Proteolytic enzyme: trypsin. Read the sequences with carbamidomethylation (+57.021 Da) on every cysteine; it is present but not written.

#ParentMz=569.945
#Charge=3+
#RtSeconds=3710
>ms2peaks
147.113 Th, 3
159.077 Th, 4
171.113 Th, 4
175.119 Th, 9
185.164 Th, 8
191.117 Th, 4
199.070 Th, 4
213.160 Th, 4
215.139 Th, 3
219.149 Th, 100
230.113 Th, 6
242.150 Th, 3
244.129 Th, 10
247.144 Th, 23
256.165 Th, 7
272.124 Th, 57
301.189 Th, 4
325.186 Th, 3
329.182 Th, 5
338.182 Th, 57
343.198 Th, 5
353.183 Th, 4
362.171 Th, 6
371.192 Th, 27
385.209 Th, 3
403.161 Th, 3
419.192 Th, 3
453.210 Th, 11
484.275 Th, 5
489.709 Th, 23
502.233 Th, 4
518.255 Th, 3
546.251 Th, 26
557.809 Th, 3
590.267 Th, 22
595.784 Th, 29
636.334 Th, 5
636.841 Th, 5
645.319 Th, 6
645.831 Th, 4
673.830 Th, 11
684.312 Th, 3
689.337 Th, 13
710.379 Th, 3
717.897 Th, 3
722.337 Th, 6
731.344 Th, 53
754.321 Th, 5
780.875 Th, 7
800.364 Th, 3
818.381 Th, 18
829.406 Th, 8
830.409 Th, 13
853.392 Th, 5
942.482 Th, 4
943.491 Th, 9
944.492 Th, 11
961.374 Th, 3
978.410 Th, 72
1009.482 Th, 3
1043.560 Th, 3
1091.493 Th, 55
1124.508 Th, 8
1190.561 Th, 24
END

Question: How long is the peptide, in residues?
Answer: 14 amino acid residues.

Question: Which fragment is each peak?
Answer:
175.12	y1
338.18	y2
453.21	y3
590.27	y4
689.34	y5
818.38	y6
978.41	y7
489.71	y7²⁺
1091.49	y8
546.25	y8²⁺
1190.56	y9
595.78	y9²⁺
645.32	y10²⁺
673.83	y11²⁺
731.34	y12²⁺
780.88	y13²⁺
247.14	b2
362.17	b3
419.19	b4
518.26	b5
800.36	y6-H2O
961.37	y7-NH3
722.34	y12-H2O²⁺
219.15	a2
185.16	int(VI-CO)
213.16	int(VI)
256.17	int(GVV)
272.12	int(VDG)
371.19	int(VDGV)
502.23	int(VICE)

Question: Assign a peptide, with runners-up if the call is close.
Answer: FVDGVVICEVHDYR, 0.99

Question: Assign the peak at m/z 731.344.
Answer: The ion y12²⁺ accounts for m/z 731.344: the last 12 residues (DGVVICEVHDYR), charge 2+.

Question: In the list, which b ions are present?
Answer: b2, b3, b4 and b5.